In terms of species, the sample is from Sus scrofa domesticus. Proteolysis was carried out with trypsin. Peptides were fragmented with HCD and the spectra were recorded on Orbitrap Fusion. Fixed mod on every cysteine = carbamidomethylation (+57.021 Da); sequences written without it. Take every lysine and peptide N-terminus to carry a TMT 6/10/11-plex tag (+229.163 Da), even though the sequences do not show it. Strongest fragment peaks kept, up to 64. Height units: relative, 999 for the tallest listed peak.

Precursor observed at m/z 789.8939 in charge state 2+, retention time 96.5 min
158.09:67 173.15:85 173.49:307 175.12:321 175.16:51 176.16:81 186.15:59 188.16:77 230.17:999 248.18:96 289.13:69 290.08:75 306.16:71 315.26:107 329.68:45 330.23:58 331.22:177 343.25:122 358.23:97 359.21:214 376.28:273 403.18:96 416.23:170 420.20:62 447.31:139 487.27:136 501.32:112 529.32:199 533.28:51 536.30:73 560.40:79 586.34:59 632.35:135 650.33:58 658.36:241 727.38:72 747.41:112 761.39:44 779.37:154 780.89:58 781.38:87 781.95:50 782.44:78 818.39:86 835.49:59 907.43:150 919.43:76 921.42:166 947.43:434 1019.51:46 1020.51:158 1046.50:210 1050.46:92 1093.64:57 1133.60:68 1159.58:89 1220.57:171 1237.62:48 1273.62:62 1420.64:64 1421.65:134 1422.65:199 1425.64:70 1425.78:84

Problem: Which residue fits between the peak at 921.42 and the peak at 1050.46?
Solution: The peaks are 129.04 apart, matching glutamate (E) with residue mass 129.04.

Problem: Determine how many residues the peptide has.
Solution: The peptide is 11 residues long.

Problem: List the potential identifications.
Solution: EGIECEVINMR
Confidence: 0.99

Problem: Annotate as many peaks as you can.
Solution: y1-NH3 158.09 | y1 175.12 | tag ion 230.17 | y2-NH3 289.13 | internal-EC 290.08 | y2 306.16 | a1 331.22 | b1 359.21 | y3-NH3 403.18 | b2 416.23 | y3 420.20 | a3 501.32 | b3 529.32 | y4 533.28 | y5 632.35 | b4 658.36 | y6 761.39 | parent-H2O^2 780.89 | parent-NH3^2 781.38 | b5 818.39 | a6 919.43 | y7 921.42 | b6 947.43 | b7 1046.50 | y8 1050.46 | b8 1159.58 | y10 1220.57 | b9 1273.62

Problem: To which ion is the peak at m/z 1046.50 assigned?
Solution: At m/z 1046.50: b7, corresponding to the first 7 residues (EGIECEV), charge 1+.